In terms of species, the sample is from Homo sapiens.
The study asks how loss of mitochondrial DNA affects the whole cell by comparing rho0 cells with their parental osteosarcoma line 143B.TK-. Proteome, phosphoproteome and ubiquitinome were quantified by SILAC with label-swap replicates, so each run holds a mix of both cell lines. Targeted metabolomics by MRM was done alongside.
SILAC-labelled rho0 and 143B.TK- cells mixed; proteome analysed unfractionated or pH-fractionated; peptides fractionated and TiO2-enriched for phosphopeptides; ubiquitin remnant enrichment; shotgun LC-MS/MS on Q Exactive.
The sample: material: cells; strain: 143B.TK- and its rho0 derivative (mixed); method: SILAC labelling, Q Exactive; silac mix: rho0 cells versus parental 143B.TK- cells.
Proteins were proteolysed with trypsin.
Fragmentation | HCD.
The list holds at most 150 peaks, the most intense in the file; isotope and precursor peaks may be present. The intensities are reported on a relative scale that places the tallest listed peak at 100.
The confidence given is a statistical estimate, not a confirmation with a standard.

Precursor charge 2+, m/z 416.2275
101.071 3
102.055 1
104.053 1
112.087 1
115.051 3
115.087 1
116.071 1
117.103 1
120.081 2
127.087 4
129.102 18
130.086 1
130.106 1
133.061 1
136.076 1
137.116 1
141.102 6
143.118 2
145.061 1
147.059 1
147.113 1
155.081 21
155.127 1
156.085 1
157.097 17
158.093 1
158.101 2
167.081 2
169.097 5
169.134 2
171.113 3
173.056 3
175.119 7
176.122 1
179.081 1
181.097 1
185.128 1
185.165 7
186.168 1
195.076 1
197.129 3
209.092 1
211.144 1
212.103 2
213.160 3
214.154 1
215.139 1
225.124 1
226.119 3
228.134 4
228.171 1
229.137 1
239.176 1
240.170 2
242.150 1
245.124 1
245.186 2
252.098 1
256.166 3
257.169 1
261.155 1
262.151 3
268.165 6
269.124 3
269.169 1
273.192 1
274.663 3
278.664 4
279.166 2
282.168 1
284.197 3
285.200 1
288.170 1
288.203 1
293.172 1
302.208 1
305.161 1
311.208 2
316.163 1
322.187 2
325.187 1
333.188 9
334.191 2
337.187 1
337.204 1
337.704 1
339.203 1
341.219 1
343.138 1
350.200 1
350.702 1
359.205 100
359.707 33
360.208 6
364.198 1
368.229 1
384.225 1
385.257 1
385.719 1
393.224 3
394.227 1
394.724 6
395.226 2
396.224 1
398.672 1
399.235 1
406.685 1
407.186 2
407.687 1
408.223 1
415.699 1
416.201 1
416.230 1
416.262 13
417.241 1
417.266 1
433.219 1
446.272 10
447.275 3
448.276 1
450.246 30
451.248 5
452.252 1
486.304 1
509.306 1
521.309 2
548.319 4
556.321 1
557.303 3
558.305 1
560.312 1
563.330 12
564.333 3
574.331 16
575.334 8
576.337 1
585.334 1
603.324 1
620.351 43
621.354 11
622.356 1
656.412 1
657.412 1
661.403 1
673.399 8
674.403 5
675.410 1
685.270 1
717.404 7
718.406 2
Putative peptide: (carb)-APGLGAFR (confidence 99%)
Modifications: carbamylation on the N-terminus
Chemical formula: C37H58N12O10
Theoretical neutral mass: 830.4399 Da
Intensity explained: 57%
Bond coverage: 7 of 7
Species: Homo sapiens
Interpreted peaks:
| m/z | ion |
|---|---|
| 359.205 | y7^2 |
| 620.351 | y6 |
| 359.707 | y7^2 iso1 |
| 450.246 | y4 |
| 155.081 | internal-PG |
| 563.330 | y5 |
| 621.354 | y6 iso1 |
| 175.119 | y1 |
| 717.404 | y7 |
| 268.165 | internal-PGL |
| 360.208 | y7^2 iso2 |
| 451.248 | y4 iso1 |
| 228.134 | internal-GLG |
| 127.087 | internal-PG-CO |
| 171.113 | internal-GL |
| 115.051 | b1 |
| 564.333 | y5 iso1 |
| 269.124 | b3 |
| 393.224 | y3 |
| 718.406 | y7 iso1 |
| 143.118 | internal-GL-CO |
| 322.187 | y2 |
| 120.081 | imm. F |
| 212.103 | b2 |
| 622.356 | y6 iso2 |
| 158.093 | y1-NH3 |
| 364.198 | b4-H2O |
| 156.085 | internal-PG iso1 |
| 396.224 | internal-PGLGA |
| 325.187 | internal-PGLG |
| 305.161 | y2-NH3 |
| 416.230 | p^2 |
| 433.219 | y4-NH3 |
| 242.150 | internal-LGA |
| 269.169 | internal-PGL iso1 |
| 282.168 | y5^2 |
| 603.324 | y6-NH3 |
| 112.087 | imm. R-NH3 |
| 452.252 | y4 iso2 |
| 229.137 | internal-GLG iso1 |
| 394.227 | y3 iso1 |
| 176.122 | y1 iso1 |